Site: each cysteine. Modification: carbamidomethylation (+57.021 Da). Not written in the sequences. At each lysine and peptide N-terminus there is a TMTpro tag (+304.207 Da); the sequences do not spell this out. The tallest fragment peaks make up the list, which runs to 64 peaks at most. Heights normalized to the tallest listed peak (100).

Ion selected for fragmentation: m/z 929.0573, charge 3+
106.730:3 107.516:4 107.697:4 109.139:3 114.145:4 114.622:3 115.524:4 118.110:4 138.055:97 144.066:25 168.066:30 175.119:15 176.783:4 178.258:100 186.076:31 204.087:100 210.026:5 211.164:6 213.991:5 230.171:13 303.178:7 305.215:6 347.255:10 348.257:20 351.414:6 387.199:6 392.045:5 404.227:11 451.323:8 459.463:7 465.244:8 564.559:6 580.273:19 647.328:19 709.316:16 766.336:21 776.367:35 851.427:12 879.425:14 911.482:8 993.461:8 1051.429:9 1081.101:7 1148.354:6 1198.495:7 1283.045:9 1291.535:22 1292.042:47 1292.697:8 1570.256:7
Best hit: CDEGLGGSGSCFCDEGWTGAR with O-linked sugar of composition HexNAc1 (+203.079 Da) (unlocalised) [strong]
Precursor neutral mass: 2784.150 Da
Annotated peaks:
m/z 138.055: ox HexNAc fragment
m/z 144.066: ox HexNAc fragment
m/z 168.066: ox HexNAc-2H2O
m/z 175.119: y1
m/z 186.076: ox HexNAc-H2O
m/z 204.087: ox HexNAc
m/z 303.178: y3
m/z 305.215: intact tag
m/z 387.199: y4-NH3
m/z 404.227: y4
m/z 465.244: b1
m/z 580.273: b2
m/z 647.328: y6
m/z 709.316: b3
m/z 766.336: b4
m/z 776.367: y7
m/z 851.427: a5
m/z 879.425: b5
m/z 993.461: b7
m/z 1051.429: y9
m/z 1198.495: y10
m/z 1291.535: Y0^2+
m/z 1292.042: Y0^2+ isotope

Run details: Material from Mus musculus was analysed. Recorded for this sample: material: heart. The digest was prepared with trypsin. Fragmentation: HCD; instrument: Orbitrap Fusion Lumos.